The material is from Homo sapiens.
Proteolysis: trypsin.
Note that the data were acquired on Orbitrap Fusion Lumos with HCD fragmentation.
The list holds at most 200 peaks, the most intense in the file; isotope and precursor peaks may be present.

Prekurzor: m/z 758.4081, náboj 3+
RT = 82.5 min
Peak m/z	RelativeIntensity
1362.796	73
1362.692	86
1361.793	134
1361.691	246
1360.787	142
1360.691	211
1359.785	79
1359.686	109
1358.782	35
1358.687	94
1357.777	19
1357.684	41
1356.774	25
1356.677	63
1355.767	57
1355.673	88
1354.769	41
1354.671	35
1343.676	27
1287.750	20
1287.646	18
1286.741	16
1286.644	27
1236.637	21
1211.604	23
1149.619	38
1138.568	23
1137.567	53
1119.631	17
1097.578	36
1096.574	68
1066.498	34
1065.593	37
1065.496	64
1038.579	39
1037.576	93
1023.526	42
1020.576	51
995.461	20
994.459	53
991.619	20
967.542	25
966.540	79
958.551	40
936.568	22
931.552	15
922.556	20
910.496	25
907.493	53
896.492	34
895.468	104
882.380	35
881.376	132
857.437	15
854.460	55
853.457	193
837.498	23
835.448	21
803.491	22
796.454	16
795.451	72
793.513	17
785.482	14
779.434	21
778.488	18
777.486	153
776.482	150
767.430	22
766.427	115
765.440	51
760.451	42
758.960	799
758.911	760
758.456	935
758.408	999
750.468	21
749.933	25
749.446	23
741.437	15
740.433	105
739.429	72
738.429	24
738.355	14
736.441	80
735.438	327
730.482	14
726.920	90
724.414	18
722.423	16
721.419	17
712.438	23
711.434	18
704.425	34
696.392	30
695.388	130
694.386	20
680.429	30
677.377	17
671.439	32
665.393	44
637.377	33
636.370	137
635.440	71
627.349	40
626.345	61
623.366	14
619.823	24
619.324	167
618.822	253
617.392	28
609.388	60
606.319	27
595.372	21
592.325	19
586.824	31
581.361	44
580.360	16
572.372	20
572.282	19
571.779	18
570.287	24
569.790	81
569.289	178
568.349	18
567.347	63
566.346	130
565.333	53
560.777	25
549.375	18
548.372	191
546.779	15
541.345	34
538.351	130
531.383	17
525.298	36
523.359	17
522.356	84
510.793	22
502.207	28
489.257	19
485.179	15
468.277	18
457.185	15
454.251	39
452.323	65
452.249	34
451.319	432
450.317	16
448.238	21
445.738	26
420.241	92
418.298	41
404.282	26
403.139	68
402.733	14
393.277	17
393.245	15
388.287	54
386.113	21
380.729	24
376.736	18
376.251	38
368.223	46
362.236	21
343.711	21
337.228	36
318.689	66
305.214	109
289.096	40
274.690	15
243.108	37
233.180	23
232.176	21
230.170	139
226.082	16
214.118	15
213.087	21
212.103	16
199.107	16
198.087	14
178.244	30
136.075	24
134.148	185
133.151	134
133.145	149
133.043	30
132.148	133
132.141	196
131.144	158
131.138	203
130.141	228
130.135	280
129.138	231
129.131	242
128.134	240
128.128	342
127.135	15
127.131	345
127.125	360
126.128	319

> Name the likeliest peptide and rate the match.
[+304.2071]-M[+15.9949]IAVC[+57.0215]QNVALSAEDK[+304.2071] (confidence 0.99)

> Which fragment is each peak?
precursor(3+) 758.41
y1 451.32
reporter ion 127.13
reporter ion 127.13
reporter ion 128.13
b4 735.44
reporter ion 126.13
reporter ion 130.14
reporter ion 129.13
reporter ion 128.13
reporter ion 129.14
reporter ion 130.14
reporter ion 131.14
reporter ion 132.14
y5 853.46
reporter ion 134.15
reporter ion 131.14
reporter ion 133.15
b3 636.37
reporter ion 133.15
reporter ion 132.15
y2 566.35
y3 695.39
y4 766.43
cleaved tag 305.21
b5 895.47
y7 1037.58
b4 isotope 736.44
y6 966.54
internal-C[+57.0215]QN 403.14
y1 isotope 452.32
y2 isotope 567.35
y5 isotope 854.46
b7 1137.57
b2 565.33
b6 1023.53
y7 isotope 1038.58
b1 452.25
b3 isotope 637.38
b4-CH4SO 671.44
y3 isotope 696.39
C(cam) immonium 133.04
internal-VC[+57.0215]QN 502.21
y6 isotope 967.54
b7 isotope 1138.57
y4 isotope 767.43
b8 1236.64
y5-H2O 835.45
b3-CH4SO 572.37
y2 2nd isotope 568.35
y3-H2O 677.38
reporter ion 127.14

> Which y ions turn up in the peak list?
y1, y2, y3, y4, y5, y6 and y7.

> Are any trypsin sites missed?
Zero.

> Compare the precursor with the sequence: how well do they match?
Calculation gives m/z 758.4090, hence an error of -1.2 ppm.

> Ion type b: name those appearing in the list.
b1, b2, b3, b4, b5, b6, b7 and b8.